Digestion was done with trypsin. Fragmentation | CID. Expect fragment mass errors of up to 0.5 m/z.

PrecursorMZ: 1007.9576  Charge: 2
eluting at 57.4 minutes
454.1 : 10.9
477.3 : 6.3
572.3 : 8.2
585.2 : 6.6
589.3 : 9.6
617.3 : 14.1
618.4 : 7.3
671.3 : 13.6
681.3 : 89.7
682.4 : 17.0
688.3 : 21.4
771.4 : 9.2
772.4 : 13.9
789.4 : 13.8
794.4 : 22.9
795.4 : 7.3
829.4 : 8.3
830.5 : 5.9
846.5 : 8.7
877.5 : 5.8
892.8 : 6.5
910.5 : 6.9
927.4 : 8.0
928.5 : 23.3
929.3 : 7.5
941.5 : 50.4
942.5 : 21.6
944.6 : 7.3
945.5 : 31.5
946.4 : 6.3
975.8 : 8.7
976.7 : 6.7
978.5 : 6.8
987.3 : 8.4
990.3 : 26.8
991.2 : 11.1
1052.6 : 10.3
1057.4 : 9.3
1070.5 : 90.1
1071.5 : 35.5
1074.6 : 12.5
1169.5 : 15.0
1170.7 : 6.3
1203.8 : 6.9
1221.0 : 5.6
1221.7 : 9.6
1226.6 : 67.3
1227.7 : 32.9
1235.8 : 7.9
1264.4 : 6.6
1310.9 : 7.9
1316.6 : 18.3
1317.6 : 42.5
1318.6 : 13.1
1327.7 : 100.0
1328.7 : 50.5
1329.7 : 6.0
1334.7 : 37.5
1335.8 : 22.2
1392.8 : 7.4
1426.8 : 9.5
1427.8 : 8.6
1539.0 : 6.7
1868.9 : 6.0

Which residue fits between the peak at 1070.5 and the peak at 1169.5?
The separation is 99.0, consistent with valine (V) at residue mass 99.1.

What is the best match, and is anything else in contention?
MVDENVTGVEFIGM[Oxidation]NTDK, 0.99

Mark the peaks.
477.3 = y4, 681.3 = y6, 794.4 = y7, 941.5 = y8, 1070.5 = y9, 1169.5 = y10, 585.2 = y10 2+, 1226.6 = y11, 1327.7 = y12, 1426.8 = y13, 892.8 = y16 2+, 589.3 = b5, 688.3 = b6, 789.4 = b7, 846.5 = b8, 945.5 = b9, 1074.6 = b10, 1221.7 = b11, 1334.7 = b12, 1868.9 = b17, 1052.6 = y9-H2O, 572.3 = b5-NH3, 671.3 = b6-NH3, 771.4 = b7-H2O, 772.4 = b7-NH3, 829.4 = b8-NH3, 927.4 = b9-H2O, 928.5 = b9-NH3, 1316.6 = b12-H2O, 1317.6 = b12-NH3, 682.4 = y6 iso1, 795.4 = y7 iso1, 929.3 = b9-NH3 iso1, 942.5 = y8 iso1, 946.4 = b9 iso1, 1071.5 = y9 iso1, 1170.7 = y10 iso1, 1227.7 = y11 iso1, 1318.6 = b12-NH3 iso1, 1328.7 = y12 iso1, 1335.8 = b12 iso1, 1427.8 = y13 iso1

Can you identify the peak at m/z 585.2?
At m/z 585.2: y10 2+, corresponding to the last 10 residues (VEFIGMNTDK), charge 2+.

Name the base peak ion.
The peak at m/z 1327.7 is assigned to y12, which represents the last 12 residues (TGVEFIGMNTDK), charge 1+.

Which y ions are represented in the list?
y4, y6, y7, y8, y9, y10, y11, y12, y13 and y16.